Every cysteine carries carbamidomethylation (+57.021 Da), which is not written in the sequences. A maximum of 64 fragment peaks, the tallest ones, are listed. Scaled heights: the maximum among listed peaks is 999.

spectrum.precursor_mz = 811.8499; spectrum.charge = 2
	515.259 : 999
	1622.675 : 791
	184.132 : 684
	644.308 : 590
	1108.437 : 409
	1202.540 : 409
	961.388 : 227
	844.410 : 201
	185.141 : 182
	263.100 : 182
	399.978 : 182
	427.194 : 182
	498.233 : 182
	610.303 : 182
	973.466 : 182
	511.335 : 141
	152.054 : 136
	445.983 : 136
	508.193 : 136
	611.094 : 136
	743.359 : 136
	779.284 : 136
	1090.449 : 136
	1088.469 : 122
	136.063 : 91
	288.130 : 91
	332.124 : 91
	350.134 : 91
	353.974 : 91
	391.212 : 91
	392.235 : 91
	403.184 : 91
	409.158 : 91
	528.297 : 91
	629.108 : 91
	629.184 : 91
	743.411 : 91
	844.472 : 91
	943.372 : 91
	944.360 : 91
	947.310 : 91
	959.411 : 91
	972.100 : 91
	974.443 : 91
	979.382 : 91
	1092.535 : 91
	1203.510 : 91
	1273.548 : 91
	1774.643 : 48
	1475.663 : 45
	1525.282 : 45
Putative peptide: DFSANDETVEPENR, 99%
Theoretical neutral mass: 1621.6856 Da; Matched intensity: 56%; Backbone bonds with an ion: 9 of 13; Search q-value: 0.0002; Observed mass: 1621.685 Da; Order not fixed by the main ion series: D1-F2, P11-R14
Peak identities: 263.10 is b2, 332.12 is b3-H2O, 350.13 is b3, 498.23 is y4-NH3, 515.26 is y4, 644.31 is y5, 743.36 is y6, 779.28 is b7, 844.41 is y7, 961.39 is b9-H2O, 973.47 is y8, 979.38 is b9, 1088.47 is y9, 1090.45 is b10-H2O, 1108.44 is b10, 1202.54 is y10, 1273.55 is y11, 1622.68 is p

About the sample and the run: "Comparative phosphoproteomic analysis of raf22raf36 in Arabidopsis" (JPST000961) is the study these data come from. The sample was obtained from Arabidopsis thaliana. The proteins underwent trypsin digestion. Instrument of acquisition: TripleTOF 5600.